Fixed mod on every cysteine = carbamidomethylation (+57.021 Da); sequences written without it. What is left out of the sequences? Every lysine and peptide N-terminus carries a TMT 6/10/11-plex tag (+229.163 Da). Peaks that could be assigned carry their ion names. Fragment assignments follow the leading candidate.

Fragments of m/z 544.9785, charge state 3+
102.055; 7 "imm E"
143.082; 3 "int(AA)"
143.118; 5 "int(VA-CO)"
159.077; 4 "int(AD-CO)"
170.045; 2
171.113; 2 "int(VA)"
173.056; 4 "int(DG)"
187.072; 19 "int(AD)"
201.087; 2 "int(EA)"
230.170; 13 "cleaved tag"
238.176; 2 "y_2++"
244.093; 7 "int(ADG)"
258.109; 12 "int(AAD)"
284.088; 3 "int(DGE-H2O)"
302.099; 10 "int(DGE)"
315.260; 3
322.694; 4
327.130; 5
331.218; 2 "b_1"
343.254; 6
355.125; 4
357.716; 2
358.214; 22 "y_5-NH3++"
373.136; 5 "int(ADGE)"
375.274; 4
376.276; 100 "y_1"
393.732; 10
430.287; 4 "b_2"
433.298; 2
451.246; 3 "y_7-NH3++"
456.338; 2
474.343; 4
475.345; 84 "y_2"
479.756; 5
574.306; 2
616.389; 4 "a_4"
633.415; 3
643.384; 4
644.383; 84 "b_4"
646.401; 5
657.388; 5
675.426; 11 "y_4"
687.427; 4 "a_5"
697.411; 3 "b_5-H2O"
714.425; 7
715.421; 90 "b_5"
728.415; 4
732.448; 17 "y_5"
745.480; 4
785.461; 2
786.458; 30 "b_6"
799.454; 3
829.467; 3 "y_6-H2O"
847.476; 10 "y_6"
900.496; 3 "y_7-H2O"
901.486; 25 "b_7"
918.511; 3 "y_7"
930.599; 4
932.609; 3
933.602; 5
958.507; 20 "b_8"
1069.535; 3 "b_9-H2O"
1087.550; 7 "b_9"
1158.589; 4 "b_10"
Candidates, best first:
#1 TVDVAADGEAVK, probability 99%
Modifications: only the fixed ones
Monoisotopic mass: 1631.9136 Da
Explained intensity: 86%
Bond coverage: 10 of 11
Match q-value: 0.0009
Protein match: Ribosomal eL28/Mak16 domain-containing protein (CHLRE_11g467578v5, A0A2K3D7C4)
Residues the ladder does not order: D3-V4

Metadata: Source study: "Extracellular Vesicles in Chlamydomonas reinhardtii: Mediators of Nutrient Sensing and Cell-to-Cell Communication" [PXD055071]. Organism: Chlamydomonas reinhardtii. Sample details: material: extracellular vesicles from culture medium. Proteolysis was carried out with trypsin. These are HCD spectra acquired on Orbitrap Fusion.